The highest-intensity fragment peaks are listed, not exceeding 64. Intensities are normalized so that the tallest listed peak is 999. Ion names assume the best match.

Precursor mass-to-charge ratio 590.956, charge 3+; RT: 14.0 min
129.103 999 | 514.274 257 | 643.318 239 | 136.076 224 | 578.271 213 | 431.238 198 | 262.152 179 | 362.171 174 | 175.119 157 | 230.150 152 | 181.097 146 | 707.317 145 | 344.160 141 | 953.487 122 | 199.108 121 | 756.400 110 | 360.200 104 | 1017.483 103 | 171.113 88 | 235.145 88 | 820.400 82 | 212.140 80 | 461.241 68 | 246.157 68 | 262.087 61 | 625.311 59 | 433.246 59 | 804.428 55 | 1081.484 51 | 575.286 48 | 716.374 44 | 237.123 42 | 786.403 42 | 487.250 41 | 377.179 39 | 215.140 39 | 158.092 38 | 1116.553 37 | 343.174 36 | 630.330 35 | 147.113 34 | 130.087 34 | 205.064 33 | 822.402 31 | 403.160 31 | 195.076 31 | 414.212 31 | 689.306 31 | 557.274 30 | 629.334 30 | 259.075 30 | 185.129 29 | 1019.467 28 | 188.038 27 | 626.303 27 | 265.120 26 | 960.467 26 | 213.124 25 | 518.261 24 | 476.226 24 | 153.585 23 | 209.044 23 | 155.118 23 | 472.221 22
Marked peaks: 175.119 y1 | 246.157 y2 | 360.200 y3 | 431.238 y4 | 578.271 y5 | 707.317 y6 | 820.400 y7 | 1081.484 y10 | 557.274 y15+++ | 230.150 b2 | 804.428 b8 | 158.092 y1-NH3 | 343.174 y3-NH3 | 414.212 y4-NH3 | 514.274 y5-CH4SO | 643.318 y6-CH4SO | 689.306 y6-H2O | 756.400 y7-CH4SO | 1017.483 y10-CH4SO | 1116.553 y11-CH4SO | 212.140 b2-H2O | 213.124 b2-NH3 | 262.087 GGM[Oxidation] internal | 344.160 PTY-H2O internal | 362.171 PTY internal | 461.241 PTYV internal | 518.261 PTYVG internal | 575.286 PTYVGG internal | 136.076 imm Y
Rank 1: TKPTYVGGM[Oxidation]LEM[Oxidation]ANAR (0.98)
Modifications: oxidation on M9 and oxidation on M12
Formula: C74H123N21O25S2
Backbone bonds with an ion: 11 of 15
Source protein: Tetracenomycin polyketide synthesis 8-O-methyl transferase TcmO (tcmO, A0A0K2GC41)
Residues: 90-105
Species: Nitrospira moscoviensis
Observed mass: 1769.846 Da

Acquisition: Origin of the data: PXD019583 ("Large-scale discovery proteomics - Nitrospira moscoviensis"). Taxonomy: Nitrospira moscoviensis. Sample conditions: strain: M-1; genome: NZ_CP011801.1; material: cells; medium: NOB mineral salts medium with nitrite; setting: membrane bioreactor, steady state; extract: membrane protein fraction (DDM solubilised). Proteolysis was carried out with trypsin. Data were collected on Q Exactive.